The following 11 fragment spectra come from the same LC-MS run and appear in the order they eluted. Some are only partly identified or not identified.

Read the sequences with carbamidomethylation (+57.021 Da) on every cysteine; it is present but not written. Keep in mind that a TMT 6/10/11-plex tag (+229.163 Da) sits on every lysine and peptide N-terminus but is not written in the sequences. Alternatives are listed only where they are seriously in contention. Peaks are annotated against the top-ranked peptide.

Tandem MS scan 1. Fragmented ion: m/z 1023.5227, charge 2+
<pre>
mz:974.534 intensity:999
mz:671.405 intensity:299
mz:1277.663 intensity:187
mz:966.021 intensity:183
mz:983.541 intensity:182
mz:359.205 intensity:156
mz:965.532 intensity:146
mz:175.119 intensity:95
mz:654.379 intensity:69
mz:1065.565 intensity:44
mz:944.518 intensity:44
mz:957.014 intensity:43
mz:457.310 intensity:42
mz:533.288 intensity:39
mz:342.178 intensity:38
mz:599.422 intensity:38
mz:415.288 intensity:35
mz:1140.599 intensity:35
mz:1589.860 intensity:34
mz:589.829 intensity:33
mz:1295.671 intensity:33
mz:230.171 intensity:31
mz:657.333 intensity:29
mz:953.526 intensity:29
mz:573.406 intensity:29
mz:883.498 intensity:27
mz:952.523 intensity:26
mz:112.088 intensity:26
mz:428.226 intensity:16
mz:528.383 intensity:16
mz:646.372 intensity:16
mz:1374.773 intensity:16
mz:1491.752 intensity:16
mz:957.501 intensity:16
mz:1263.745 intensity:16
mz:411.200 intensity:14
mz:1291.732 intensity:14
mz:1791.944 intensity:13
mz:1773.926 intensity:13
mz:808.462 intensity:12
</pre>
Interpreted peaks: R-NH3 immonium 112.088, y1 175.119, tag ion 230.171, y3-NH3 342.178, y3 359.205, y4-H3PO4 428.226, b2 457.310, a3 528.383, b8++ 533.288, b9++ 589.829, b10++ 646.372, b4-NH3 654.379, y6-H3PO4 657.333, b4 671.405, b5 808.462, y8-H3PO4 883.498, precursor-H3PO4++ 974.534, b8 1065.565, y11-H3PO4 1140.599, a10 1263.745, y12-H3PO4 1277.663, b10 1291.732, b11-H2O 1374.773, y14-H3PO4 1491.752, b13-H3PO4 1589.860
Best match: ARVDHGAEIITQS[Phospho]PSR [high, 95%]

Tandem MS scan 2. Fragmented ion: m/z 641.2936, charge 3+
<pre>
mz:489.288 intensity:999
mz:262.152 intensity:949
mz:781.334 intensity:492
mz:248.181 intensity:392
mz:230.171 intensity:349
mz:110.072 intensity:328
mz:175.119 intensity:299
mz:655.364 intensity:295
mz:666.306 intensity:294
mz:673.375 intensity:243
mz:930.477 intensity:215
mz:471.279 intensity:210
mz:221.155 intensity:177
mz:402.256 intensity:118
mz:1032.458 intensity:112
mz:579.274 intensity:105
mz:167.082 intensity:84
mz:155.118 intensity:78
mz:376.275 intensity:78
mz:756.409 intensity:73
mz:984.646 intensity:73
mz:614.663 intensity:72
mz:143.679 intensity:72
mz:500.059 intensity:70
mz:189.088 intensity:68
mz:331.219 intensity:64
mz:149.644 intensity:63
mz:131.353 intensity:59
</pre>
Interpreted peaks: y1 175.119, int ST 189.088, tag ion 230.171, y2 262.152, b1 331.219, b2 402.256, b3-H2O 471.279, b3 489.288, y5 579.274, b5-H2O 655.364, y6 666.306, b5 673.375, b6-H2O 756.409, y7 781.334, b8-H3PO4 930.477
Best match: TASPSTS[Phospho]SIDSTTDSR [low, 40%] or TASPSTSS[Phospho]IDSTTDSR [low, 40%] or TASPST[Phospho]SSIDSTTDSR [very low, 15%]
The doubt is over which residue is modified.

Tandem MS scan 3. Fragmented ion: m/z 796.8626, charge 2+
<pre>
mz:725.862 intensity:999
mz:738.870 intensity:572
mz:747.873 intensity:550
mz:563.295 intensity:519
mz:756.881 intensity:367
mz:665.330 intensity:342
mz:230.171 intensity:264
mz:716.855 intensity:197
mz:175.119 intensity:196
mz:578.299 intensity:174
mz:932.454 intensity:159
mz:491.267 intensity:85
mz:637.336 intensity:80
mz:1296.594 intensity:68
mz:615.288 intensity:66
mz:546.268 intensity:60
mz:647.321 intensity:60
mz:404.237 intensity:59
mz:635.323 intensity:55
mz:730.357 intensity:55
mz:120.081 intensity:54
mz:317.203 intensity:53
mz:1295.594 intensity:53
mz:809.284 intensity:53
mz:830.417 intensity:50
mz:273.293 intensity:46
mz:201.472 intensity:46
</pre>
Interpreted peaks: F immonium 120.081, y1 175.119, tag ion 230.171, b1 317.203, b2 404.237, b3 491.267, y5-NH3 546.268, y5 563.295, b4 578.299, a5 637.336, b5-H2O 647.321, b5 665.330, precursor-H3PO4++ 747.873, y8-H3PO4 830.417, b8-H3PO4 932.454
Best match: SSSSSPTS[Phospho]PGSFR [high, 90%] or SSSSSPT[Phospho]SPGSFR [very low, 5%]
The doubt is over which residue is modified.

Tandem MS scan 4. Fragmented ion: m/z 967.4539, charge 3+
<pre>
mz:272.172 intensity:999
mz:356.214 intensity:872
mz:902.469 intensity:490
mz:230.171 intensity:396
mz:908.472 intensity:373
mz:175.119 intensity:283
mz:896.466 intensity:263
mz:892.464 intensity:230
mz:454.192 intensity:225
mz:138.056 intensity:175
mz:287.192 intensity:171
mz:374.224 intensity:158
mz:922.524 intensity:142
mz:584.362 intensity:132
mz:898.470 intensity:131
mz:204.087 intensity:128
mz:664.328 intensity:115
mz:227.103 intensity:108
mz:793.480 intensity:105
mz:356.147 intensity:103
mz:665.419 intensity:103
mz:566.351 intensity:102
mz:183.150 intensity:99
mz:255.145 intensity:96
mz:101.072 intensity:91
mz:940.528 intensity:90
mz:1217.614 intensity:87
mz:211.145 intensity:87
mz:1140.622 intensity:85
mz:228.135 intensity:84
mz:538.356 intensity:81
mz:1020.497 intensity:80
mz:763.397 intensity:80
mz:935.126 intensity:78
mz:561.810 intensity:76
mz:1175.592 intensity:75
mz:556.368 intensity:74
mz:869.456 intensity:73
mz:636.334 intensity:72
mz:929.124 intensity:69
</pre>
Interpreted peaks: Q immonium 101.072, y1 175.119, int PI-CO 183.150, int PI 211.145, int EP 227.103, int VQ 228.135, tag ion 230.171, y2-NH3 255.145, y2 272.172, b1 287.192, int EPE 356.147, b2-H3PO4 356.214, b2 454.192, b4-H3PO4 566.351, int EPK 584.362, a4 636.334, b4 664.328, b5-H3PO4 665.419, b5 763.397, b6-H3PO4 793.480, b7-H3PO4 922.524, b7 1020.497, y8-H3PO4 1140.622
Best match: GS[Phospho]PIVQEPEEASEPKEESS[Phospho]PR [moderate, 80%] or GS[Phospho]PIVQEPEEASEPKEES[Phospho]SPR [very low, 5%]
The doubt is over which residue is modified.

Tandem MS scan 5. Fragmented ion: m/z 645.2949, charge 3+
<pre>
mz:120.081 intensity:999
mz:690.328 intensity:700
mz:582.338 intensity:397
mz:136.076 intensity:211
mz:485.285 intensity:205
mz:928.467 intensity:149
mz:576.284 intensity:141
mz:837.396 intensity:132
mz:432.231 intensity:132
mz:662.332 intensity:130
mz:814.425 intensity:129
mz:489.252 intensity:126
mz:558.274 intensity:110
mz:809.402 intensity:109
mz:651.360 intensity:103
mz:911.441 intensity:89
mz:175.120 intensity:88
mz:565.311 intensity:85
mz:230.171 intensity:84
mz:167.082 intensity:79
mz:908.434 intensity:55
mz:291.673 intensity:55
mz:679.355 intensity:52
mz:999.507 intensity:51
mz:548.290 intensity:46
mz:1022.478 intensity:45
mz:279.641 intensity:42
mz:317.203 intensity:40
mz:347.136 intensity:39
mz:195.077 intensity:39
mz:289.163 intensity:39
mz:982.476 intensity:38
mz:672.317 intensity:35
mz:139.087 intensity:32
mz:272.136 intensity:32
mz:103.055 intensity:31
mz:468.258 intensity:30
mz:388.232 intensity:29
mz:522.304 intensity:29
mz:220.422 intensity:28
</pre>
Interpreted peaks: F immonium 120.081, Y immonium 136.076, y1 175.120, tag ion 230.171, y2-NH3 272.136, y2 289.163, y5++ 291.673, b1 317.203, y3 388.232, b2 432.231, y4-NH3 468.258, y4 485.285, b3 489.252, a4 548.290, b4-H2O 558.274, y5-NH3 565.311, b4 576.284, y5 582.338, y6-H3PO4 651.360, a5 662.332, b5-H2O 672.317, b5 690.328, a6 809.402, y7-H3PO4 814.425, b6 837.396, b7 908.434, y8-H3PO4 928.467, y9-H3PO4 999.507, b8 1022.478
Best match: SDGSNFANYS[Phospho]PPVNR [very high, 99%]

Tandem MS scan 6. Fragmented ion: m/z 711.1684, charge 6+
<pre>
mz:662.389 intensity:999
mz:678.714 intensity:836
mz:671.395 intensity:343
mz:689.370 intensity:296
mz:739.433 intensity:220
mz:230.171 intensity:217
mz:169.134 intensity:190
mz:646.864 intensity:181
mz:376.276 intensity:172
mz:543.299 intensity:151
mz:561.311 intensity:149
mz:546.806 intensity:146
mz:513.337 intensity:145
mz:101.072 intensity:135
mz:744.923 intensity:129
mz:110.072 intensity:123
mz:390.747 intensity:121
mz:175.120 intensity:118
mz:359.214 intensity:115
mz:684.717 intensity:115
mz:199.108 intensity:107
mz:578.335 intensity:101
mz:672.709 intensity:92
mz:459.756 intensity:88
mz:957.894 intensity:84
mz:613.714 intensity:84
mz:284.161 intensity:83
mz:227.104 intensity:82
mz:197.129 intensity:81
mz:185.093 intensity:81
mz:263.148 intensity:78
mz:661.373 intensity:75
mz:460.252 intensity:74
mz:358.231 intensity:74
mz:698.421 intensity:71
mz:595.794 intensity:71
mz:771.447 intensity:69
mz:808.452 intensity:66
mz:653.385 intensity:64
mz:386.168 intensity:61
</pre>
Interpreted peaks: Q immonium 101.072, H immonium 110.072, tag ion 230.171, int VSP 284.161, b1 359.214, y1 376.276, int SPSN 386.168, y2 513.337, b3-H2O 543.299, y8-H3PO4++ 546.806, b3 561.311, y8++ 595.794, y10-H3PO4++ 646.864, a4 661.373, b4 689.370, y4 739.433, y12-H3PO4++ 744.923, y5-H3PO4 808.452, b15-H2O++ 957.894
Best match: ETTQPETCDGHGCETVSPSNSATPVSLGVQS[Phospho]PEHK [high, 90%]

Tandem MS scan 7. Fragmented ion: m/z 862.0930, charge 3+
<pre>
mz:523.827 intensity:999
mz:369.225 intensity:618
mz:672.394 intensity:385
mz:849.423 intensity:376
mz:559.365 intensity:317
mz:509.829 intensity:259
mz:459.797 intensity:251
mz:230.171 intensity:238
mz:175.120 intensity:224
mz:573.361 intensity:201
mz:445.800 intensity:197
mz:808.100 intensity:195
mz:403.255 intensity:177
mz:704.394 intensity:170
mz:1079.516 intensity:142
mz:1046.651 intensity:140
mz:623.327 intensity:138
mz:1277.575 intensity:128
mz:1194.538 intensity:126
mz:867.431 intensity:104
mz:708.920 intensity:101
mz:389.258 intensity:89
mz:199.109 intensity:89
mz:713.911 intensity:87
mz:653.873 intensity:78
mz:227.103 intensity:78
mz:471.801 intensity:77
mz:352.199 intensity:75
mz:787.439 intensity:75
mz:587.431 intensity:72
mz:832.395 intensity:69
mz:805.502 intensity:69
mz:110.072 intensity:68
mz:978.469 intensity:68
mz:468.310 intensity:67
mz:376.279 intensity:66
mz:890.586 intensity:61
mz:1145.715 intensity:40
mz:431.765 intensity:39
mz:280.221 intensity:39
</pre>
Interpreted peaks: y1 175.120, int EP-CO 199.109, int EP 227.103, tag ion 230.171, y3-NH3 352.199, y3 369.225, b3++ 403.255, b4++ 459.797, b5++ 523.827, b6++ 573.361, b1 587.431, y6-H3PO4 623.327, b8++ 704.394, b3 805.502, y8-H3PO4 849.423, y9-H3PO4 978.469, b5 1046.651, y10-H3PO4 1079.516, b6 1145.715, y11-H3PO4 1194.538
Best match: KMSLQVM[Oxidation]DTEPEGQS[Phospho]PPR [very high, 99%]

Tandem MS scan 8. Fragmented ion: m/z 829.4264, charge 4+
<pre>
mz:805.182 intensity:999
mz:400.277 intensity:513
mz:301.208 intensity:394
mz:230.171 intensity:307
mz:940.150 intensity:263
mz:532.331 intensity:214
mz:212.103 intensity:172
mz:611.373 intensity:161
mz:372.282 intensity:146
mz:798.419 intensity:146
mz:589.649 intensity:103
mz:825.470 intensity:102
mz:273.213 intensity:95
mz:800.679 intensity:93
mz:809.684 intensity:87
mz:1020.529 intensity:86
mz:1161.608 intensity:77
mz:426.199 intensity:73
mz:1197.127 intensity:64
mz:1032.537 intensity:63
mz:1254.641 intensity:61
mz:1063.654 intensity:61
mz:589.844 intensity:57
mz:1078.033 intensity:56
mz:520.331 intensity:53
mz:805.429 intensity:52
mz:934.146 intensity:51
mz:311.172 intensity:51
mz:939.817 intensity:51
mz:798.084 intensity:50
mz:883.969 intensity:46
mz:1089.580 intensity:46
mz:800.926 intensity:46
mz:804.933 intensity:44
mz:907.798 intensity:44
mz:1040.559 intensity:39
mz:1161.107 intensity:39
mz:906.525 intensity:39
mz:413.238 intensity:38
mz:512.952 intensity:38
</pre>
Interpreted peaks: int PN 212.103, tag ion 230.171, a1 273.213, b1 301.208, int VPN 311.172, a2 372.282, b2 400.277, int PNVD 426.199, y10+++ 512.952, y3 520.331, y6++ 532.331, y12+++ 589.649, y7++ 589.844, b4 611.373, precursor-H3PO4++++ 804.933, b6 825.470, y12++ 883.969, y15-H3PO4++ 1032.537, b9 1040.559, y6 1063.654, y18-H3PO4++ 1161.107, y18-H3PO4++ isotope 1161.608
Best match: AVPNVDAGSIIS[Phospho]DTERSDDGKESGK [high, 85%] or AVPNVDAGSIISDTERS[Phospho]DDGKESGK [very low, 5%]
The doubt is over which residue is modified.

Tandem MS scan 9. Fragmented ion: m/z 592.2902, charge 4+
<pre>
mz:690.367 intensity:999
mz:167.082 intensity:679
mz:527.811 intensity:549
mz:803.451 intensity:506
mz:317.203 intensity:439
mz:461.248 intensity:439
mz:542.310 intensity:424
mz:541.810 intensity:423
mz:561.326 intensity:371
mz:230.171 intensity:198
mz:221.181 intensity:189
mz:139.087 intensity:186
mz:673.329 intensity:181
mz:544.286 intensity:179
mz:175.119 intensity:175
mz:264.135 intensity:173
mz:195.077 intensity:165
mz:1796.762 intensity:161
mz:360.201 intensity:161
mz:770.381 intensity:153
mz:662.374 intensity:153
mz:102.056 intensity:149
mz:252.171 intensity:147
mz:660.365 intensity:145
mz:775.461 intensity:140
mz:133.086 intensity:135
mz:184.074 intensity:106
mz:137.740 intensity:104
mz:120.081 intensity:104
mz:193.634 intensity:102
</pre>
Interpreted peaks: E immonium 102.056, F immonium 120.081, y1 175.119, tag ion 230.171, b1 317.203, y3 360.201, y4 461.248, y5-CH4SO 544.286, b3 561.326, a4 662.374, y6-CH4SO 673.329, b4 690.367, y7-CH4SO 770.381, a5 775.461, b5 803.451
Best match: SPFEIIS[Phospho]PPASPPEM[Oxidation]TGQR [high, 85%] or SPFEIISPPAS[Phospho]PPEM[Oxidation]TGQR [very low, 5%]
The doubt is over which residue is modified.

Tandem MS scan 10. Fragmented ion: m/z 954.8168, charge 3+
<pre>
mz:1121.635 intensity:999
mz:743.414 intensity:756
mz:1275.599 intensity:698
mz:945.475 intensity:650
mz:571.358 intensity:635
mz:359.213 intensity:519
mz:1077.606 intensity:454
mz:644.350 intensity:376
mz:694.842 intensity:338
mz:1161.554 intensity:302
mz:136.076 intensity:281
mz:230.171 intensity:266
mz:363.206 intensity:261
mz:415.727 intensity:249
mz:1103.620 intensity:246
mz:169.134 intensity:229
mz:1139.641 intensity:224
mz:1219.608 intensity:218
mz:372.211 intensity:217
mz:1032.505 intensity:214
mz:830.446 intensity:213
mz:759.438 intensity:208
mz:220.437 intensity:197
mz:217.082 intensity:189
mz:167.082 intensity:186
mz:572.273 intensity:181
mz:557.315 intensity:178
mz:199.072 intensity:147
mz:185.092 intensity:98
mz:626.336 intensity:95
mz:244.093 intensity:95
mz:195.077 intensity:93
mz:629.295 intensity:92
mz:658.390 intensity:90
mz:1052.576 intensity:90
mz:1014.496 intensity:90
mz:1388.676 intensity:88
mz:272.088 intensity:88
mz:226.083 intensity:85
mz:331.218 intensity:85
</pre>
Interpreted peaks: int SP-H2O 167.082, int SP 185.092, int SE-H2O 199.072, int SE 217.082, int EN-H2O 226.083, tag ion 230.171, int EN 244.093, a1 331.218, b1 359.213, b3 557.315, y5 571.358, b4-H2O 626.336, b4 644.350, y6 658.390, b5 743.414, y7 759.438, b6 830.446, b7 945.475, b8-H2O 1014.496, b8 1032.505, y11-H3PO4 1121.635, b9 1161.554, y11 1219.608, b10 1275.599, b11 1388.676
Best match: EPTSVSDSENIAAIPS[Phospho]PVTSPVLSR [very high, 98%]

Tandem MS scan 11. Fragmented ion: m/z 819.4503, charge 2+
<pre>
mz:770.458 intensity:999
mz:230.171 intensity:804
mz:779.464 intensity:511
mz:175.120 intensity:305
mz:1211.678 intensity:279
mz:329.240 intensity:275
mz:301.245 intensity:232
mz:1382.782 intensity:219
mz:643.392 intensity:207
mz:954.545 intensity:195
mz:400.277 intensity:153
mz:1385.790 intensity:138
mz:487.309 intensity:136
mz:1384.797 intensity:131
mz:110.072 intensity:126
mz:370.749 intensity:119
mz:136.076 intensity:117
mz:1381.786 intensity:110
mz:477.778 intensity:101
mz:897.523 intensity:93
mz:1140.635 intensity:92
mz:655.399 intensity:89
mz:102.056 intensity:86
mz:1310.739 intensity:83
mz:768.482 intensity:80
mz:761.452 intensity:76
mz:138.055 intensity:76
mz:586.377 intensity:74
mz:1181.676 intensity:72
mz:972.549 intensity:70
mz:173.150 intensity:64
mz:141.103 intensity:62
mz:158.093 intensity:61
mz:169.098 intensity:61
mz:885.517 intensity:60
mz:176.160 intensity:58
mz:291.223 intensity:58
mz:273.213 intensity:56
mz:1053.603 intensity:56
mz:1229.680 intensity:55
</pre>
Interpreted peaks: E immonium 102.056, y1-NH3 158.093, y1 175.120, tag ion 230.171, a1 301.245, b1 329.240, b2 400.277, y9-H3PO4++ 477.778, b3 487.309, b4 586.377, y6 643.392, b5-H3PO4 655.399, b6-H3PO4 768.482, precursor-H3PO4++ 770.458, y8 885.517, b7-H3PO4 897.523, b8-H3PO4 954.545, y10-H3PO4 1053.603, y11-H3PO4 1140.635, b10-H3PO4 1181.676, y12-H3PO4 1211.678
Best match: VASVS[Phospho]LEGLNLAR [very high, 98%]

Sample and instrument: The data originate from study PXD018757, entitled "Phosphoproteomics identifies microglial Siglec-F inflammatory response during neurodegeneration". Sample source (organism): Mus musculus. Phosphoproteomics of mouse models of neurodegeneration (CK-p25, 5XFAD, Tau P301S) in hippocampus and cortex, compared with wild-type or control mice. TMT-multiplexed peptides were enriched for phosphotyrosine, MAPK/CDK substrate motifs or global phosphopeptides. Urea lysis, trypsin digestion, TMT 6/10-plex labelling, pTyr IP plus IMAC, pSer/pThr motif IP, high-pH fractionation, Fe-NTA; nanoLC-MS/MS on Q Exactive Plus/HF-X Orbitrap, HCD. Sample details: method: TMT labelled, phosphopeptide enrichment, LC-MS/MS. The peptides come from proteins digested with trypsin. How were the ions fragmented? By HCD.